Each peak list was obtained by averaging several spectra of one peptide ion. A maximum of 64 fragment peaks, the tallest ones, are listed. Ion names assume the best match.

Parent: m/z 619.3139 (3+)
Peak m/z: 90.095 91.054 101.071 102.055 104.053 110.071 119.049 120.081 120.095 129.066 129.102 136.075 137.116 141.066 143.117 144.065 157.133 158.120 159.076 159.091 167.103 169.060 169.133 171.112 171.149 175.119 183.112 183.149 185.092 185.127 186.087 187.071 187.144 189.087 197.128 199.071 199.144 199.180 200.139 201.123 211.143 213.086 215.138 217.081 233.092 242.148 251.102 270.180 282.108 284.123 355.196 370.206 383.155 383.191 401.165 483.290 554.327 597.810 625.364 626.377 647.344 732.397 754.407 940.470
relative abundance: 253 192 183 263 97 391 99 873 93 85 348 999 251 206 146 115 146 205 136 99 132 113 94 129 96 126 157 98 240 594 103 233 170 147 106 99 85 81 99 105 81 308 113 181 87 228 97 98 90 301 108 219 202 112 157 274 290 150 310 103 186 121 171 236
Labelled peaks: 185.13 (y1 +R[+10.0083]), 242.15 (y2 +G), 370.21 (y3 +Q), 483.29 (y4 +I), 554.33 (y5 +A), 625.36 (y6 +A), 754.41 (y7 +E), 940.47 (y9 +GE), 217.08 (b2 +DT), 199.07 (b2-H2O), 401.17 (b4-H2O), 189.09 (a2), 101.07 (imm. Q), 102.06 (imm. E), 626.38 (y6 isotope)
Top hit: DTTTIIDGVGEEAAIQGR[+10.0083]
Match confidence: almost certain, 99%
Modifications: a heavy SILAC label on R18
Calculated monoisotopic mass: 1854.9199 Da
Explained intensity: 28%
Backbone bonds with an ion: 9 of 17
From protein: Chaperonin GroEL (groEL, P0A6F5)
Location: 328-345
Protein's organism: Escherichia coli

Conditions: Source species: Escherichia coli. The fragments were produced by HCD.